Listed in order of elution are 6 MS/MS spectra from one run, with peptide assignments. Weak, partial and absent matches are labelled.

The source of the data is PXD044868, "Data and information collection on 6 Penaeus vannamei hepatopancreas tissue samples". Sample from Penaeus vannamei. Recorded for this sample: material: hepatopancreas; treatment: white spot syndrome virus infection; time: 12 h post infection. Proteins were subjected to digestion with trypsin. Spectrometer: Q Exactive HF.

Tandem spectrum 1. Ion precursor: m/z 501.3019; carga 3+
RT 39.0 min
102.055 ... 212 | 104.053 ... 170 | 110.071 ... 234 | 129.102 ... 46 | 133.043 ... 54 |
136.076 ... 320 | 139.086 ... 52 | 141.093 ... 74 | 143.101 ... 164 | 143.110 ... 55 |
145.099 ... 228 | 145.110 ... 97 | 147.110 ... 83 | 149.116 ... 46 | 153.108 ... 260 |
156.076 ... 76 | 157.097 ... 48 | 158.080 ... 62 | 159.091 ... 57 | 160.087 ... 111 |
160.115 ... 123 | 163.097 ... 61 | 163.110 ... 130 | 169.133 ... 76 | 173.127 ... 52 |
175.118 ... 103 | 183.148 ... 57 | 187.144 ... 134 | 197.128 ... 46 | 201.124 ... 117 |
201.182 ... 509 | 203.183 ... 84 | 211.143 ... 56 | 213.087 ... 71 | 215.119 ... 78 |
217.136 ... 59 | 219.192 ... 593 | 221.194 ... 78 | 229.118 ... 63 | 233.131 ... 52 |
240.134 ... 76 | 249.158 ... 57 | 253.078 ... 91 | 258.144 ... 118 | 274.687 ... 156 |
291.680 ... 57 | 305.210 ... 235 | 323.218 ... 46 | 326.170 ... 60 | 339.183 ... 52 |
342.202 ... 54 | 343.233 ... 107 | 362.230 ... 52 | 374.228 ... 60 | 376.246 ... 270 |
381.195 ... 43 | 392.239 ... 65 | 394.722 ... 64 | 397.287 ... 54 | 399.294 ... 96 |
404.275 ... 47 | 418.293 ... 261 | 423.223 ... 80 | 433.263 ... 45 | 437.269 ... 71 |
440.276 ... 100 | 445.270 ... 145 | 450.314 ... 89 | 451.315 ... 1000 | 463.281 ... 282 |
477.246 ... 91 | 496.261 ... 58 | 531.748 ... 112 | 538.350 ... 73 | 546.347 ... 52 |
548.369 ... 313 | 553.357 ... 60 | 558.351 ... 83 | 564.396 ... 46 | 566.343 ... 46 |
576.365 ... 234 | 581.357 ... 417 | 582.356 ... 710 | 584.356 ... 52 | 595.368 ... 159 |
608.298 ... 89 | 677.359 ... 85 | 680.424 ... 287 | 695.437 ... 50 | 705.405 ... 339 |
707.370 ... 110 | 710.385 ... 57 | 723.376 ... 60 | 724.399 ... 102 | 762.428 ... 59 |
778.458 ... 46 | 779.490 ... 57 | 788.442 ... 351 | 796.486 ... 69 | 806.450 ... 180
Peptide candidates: {"[+304.2054]-ASLETIMK[+304.2054] isolated at M+1": "99%"}
Calculated mass: 1499.8843 Da
Backbone bonds with an ion: 7 of 7
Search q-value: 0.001
Interpreted peaks:
m/z 102.055: E immonium
m/z 104.053: M immonium
m/z 291.680: y2^2
m/z 305.210: intact tag
m/z 376.246: b1
m/z 445.270: b2-H2O
m/z 451.315: y1
m/z 463.281: b2
m/z 548.369: a3
m/z 558.351: b3-H2O
m/z 576.365: b3
m/z 582.356: y2
m/z 695.437: y3
m/z 705.405: b4
m/z 778.458: a5
m/z 788.442: b5-H2O
m/z 796.486: y4
m/z 806.450: b5

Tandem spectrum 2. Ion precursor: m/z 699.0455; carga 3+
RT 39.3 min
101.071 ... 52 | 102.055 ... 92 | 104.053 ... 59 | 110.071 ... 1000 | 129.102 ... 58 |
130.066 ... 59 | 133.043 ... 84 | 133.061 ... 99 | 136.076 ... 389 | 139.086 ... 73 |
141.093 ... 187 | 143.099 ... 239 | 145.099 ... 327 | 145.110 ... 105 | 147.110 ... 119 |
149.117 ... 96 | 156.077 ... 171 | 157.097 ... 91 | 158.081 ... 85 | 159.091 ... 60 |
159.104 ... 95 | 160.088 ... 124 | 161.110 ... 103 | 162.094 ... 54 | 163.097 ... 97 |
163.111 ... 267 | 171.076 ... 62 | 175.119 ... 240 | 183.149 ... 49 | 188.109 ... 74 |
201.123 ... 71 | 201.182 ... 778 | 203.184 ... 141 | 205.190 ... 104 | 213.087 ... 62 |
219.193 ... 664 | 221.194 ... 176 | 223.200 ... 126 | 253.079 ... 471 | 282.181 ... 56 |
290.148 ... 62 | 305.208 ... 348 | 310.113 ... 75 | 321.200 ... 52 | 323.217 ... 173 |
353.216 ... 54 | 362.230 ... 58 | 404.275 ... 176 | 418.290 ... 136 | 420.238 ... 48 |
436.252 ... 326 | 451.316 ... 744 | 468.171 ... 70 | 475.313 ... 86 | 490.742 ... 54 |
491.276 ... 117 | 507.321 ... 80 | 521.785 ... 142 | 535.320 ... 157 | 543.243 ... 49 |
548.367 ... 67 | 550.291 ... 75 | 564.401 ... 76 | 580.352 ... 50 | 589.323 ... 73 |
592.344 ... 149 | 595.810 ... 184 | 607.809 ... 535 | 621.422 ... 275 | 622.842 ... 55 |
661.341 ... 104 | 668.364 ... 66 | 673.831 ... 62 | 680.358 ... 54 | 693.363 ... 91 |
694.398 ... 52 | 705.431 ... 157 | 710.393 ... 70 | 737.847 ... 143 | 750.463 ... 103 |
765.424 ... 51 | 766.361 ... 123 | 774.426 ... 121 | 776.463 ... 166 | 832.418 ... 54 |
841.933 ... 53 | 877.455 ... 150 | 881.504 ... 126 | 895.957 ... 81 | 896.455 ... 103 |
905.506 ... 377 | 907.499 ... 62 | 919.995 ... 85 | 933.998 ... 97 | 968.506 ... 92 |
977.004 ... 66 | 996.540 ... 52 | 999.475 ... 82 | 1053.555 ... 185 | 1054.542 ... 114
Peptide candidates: {"[+304.2054]-MVGLAEHGDMEGIK[+304.2054]": "99%"}
Calculated mass: 2094.1063 Da
Backbone bonds with an ion: 13 of 13
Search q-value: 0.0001
Interpreted peaks:
m/z 102.055: E immonium
m/z 104.053: M immonium
m/z 110.071: H immonium
m/z 310.113: internal HGD
m/z 436.252: b1
m/z 451.316: y1
m/z 507.321: a2
m/z 521.785: b7^2
m/z 535.320: b2
m/z 550.291: b8^2
m/z 564.401: y2
m/z 592.344: b3
m/z 595.810: y8^2
m/z 607.809: b9^2
m/z 621.422: y3
m/z 693.363: precursor-NH3^3
m/z 705.431: b4
m/z 737.847: b11^2
m/z 750.463: y4
m/z 766.361: b12^2
m/z 776.463: b5
m/z 881.504: y5
m/z 905.506: b6
m/z 996.540: y6
m/z 1053.555: y7

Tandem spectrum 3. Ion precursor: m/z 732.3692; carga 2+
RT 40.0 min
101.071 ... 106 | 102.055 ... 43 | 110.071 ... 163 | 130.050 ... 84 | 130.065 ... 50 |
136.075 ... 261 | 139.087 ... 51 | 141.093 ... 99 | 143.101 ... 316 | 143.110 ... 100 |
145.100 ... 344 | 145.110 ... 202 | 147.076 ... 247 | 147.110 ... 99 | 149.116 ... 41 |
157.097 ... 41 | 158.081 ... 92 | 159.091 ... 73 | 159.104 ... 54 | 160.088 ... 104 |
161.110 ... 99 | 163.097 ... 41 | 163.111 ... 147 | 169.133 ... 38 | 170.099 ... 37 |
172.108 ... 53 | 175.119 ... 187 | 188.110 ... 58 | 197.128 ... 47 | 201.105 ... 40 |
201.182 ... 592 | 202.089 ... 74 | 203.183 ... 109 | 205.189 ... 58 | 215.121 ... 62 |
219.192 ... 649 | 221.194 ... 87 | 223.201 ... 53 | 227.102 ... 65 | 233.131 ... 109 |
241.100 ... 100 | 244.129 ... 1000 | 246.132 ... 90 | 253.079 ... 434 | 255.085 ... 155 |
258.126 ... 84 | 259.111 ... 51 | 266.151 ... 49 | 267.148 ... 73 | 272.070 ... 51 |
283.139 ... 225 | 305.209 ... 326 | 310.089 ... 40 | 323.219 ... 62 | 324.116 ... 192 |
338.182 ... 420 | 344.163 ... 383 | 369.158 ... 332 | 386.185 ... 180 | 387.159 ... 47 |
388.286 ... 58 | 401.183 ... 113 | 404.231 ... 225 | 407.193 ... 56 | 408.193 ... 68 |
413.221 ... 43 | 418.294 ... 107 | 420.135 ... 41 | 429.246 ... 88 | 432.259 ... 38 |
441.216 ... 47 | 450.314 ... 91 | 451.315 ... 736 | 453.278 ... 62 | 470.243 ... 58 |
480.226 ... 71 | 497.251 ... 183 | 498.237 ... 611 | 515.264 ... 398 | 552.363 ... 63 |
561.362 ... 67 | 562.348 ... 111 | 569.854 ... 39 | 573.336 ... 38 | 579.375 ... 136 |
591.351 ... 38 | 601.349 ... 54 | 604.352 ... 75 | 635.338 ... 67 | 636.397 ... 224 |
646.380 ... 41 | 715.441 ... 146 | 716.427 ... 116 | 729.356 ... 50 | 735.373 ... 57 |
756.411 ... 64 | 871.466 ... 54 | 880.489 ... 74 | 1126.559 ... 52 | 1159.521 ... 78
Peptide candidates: none found

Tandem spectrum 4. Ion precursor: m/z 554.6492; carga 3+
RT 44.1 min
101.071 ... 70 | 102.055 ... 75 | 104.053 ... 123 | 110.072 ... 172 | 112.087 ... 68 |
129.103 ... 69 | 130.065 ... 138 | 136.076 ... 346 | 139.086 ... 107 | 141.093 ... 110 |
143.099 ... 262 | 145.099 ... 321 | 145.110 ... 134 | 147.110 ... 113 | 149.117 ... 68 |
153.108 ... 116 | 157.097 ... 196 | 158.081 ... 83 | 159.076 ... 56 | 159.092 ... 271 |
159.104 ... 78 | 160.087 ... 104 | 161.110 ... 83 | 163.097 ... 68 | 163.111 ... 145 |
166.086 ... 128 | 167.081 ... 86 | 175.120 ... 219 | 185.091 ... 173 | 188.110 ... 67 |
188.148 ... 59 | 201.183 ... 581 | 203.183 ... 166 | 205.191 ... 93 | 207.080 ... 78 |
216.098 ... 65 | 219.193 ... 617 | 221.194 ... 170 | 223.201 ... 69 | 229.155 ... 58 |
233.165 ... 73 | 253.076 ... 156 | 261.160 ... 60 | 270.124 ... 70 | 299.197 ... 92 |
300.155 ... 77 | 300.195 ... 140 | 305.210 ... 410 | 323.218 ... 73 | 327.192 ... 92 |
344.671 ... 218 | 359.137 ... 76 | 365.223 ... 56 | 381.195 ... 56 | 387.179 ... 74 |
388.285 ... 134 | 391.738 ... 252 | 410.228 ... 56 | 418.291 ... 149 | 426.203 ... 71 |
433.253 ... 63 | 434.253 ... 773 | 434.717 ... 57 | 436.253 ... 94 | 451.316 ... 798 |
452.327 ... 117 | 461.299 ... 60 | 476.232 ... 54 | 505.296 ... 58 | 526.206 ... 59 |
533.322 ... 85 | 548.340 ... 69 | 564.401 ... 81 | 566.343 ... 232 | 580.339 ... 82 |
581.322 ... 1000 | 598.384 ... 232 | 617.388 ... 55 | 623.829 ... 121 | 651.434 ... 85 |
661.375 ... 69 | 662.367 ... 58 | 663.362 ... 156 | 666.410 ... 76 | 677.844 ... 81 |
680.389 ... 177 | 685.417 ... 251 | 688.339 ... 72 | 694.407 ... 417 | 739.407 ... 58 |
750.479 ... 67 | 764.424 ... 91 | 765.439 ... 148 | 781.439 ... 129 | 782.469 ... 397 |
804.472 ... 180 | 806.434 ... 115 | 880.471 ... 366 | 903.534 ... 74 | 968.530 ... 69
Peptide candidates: {"[+304.2054]-EFLADPSK[+304.2054]F": "99%"}
Calculated mass: 1660.9286 Da
Backbone bonds with an ion: 8 of 8
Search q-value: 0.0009
Interpreted peaks:
m/z 102.055: E immonium
m/z 166.086: y1
m/z 300.155: internal LAD
m/z 305.210: intact tag
m/z 391.738: y4^2
m/z 434.253: b1
m/z 581.322: b2
m/z 598.384: y2
m/z 617.388: internal PSK[+304.2054]
m/z 666.410: a3
m/z 685.417: y3
m/z 694.407: b3
m/z 765.439: b4
m/z 782.469: y4
m/z 880.471: b5
m/z 968.530: y6

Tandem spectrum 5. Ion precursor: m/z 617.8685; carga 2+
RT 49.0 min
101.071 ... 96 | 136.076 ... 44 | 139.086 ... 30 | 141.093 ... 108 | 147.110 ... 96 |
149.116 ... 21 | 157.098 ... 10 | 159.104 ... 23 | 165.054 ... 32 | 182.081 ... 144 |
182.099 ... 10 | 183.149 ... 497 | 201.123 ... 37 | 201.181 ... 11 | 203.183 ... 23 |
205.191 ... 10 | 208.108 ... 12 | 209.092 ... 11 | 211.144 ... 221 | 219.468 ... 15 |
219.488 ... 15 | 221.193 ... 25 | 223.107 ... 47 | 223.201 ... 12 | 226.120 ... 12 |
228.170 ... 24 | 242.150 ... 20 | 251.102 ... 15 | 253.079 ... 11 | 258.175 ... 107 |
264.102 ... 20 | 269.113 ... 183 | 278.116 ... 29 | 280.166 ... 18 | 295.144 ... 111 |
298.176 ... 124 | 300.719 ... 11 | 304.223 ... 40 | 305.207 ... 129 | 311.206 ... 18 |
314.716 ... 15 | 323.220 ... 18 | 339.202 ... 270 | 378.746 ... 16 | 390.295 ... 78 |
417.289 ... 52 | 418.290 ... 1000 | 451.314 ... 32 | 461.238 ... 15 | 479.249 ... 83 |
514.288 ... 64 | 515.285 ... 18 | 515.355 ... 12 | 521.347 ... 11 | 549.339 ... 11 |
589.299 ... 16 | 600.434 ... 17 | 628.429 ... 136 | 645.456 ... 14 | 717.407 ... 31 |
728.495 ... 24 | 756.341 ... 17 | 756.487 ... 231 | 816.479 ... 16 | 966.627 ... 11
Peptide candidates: {"[+304.2054]-IPIQPISY": "99%"}
Calculated mass: 1233.7276 Da
Backbone bonds with an ion: 6 of 7
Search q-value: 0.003
Interpreted peaks:
m/z 101.071: Q immonium
m/z 136.076: Y immonium
m/z 182.081: y1
m/z 183.149: internal PI-CO
m/z 201.123: internal IS
m/z 211.144: internal PI
m/z 226.120: internal QP
m/z 242.150: internal IQ
m/z 251.102: y2-H2O
m/z 269.113: y2
m/z 280.166: internal PIS-H2O
m/z 298.176: internal PIS
m/z 339.202: internal PIQ
m/z 390.295: a1
m/z 418.290: b1
m/z 461.238: y4-H2O
m/z 479.249: y4
m/z 515.355: b2
m/z 549.339: internal PIQPI
m/z 589.299: y5-H2O
m/z 600.434: a3
m/z 628.429: b3
m/z 728.495: a4
m/z 756.487: b4
m/z 966.627: b6

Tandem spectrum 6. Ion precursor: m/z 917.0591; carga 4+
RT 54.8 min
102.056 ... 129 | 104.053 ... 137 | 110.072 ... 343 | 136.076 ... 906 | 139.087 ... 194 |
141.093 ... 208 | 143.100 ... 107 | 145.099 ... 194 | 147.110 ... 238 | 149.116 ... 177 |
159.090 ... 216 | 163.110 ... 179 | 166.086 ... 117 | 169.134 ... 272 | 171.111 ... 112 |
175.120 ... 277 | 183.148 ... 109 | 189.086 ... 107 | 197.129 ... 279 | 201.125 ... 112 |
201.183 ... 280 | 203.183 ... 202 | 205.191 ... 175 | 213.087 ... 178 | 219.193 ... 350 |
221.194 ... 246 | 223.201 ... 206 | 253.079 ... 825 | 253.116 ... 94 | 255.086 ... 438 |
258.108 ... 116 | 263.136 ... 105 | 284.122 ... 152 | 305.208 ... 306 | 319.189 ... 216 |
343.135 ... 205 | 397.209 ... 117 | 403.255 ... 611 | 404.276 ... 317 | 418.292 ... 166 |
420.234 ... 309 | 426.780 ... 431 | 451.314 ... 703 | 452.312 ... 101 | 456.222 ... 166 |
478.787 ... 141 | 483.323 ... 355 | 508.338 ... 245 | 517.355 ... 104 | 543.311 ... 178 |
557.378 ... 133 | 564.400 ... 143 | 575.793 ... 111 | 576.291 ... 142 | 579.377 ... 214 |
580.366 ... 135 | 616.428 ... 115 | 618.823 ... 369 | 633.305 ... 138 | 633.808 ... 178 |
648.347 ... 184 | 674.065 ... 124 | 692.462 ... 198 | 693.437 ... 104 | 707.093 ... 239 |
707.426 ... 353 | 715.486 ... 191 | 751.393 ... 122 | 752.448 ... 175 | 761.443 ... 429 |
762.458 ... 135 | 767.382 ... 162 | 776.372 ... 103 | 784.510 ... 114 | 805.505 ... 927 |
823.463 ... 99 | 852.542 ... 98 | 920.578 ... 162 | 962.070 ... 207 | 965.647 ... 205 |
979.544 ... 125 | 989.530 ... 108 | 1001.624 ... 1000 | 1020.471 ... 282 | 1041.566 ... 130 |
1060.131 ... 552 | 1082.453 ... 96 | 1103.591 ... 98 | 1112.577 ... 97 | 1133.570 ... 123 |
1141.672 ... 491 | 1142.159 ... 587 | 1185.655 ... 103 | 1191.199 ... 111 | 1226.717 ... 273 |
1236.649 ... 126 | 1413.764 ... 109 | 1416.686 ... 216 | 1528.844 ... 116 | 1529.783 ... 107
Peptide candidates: {"[+304.2054]-VIVVHLPAIALHPEEPVYVAIVPVPGSLK[+304.2054]": "99%"}
Calculated mass: 3664.1945 Da
Backbone bonds with an ion: 16 of 28
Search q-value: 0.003
Interpreted peaks:
m/z 102.056: E immonium
m/z 110.072: H immonium
m/z 136.076: Y immonium
m/z 403.255: y5^2
m/z 404.276: b1
m/z 426.780: b5^2
m/z 451.314: y1
m/z 483.323: b6^2
m/z 517.355: b2
m/z 564.400: y2
m/z 616.428: b3
m/z 674.065: b16^3
m/z 707.093: b17^3
m/z 707.426: b17^3 M+1
m/z 761.443: b18^3
m/z 784.510: b12^2
m/z 805.505: y5
m/z 962.070: b15^2
m/z 965.647: b6
m/z 1001.624: y7
m/z 1060.131: b17^2
m/z 1141.672: b18^2
m/z 1191.199: b19^2
m/z 1226.717: b20^2